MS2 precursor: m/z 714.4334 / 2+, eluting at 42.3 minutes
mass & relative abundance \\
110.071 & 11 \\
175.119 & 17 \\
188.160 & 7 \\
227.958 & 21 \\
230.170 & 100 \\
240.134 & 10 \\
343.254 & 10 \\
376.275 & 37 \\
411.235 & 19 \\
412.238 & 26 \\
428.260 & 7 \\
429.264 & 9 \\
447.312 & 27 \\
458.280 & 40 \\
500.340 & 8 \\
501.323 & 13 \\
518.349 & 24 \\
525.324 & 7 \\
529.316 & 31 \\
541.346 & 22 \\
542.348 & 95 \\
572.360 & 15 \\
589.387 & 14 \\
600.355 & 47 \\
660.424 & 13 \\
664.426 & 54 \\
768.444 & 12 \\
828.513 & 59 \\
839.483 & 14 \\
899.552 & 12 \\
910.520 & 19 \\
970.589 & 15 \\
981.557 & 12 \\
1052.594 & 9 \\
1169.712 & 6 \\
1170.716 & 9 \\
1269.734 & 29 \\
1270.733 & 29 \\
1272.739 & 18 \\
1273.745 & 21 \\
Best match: [TMT6plex]-K[Succinyl]AAPAAAAAK[TMT6plex], 90%
Modifications: a TMT 6/10/11-plex tag on the N-terminus, succinylation on K1 and a TMT 6/10/11-plex tag on K10; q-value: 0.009; From protein: Large ribosomal subunit protein eL22 (RpL22, P50887); Organism: Drosophila melanogaster
Interpreted peaks: 230.170 (tag ion), 828.513 (y7+), 600.355 (b3+), 458.280 (b1+), 376.275 (y1+), 529.316 (b2+), 447.312 (y2+), 518.349 (y3+), 910.520 (b7+), 411.235 (b6-H2O++), 572.360 (a3+), 970.589 (y9+), 589.387 (y4+), 839.483 (b6+), 660.424 (y5+), 501.323 (a2+), 899.552 (y8+), 768.444 (b5+), 981.557 (b8+), 240.134 (int AAP), 1052.594 (b9+), 500.340 (y3-H2O+)

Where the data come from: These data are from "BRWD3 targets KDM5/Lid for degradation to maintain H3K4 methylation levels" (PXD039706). Taxonomy: Drosophila melanogaster. Recorded for this sample: material: embryos; time: 18-24 h after egg laying; extract: anti-HA immunoprecipitation; mixed conditions: BRWD3-HA IP and Oregon-R control IP, 3 replicates each. Proteins were digested with trypsin. Fragment spectra were generated by HCD and measured on Orbitrap Fusion.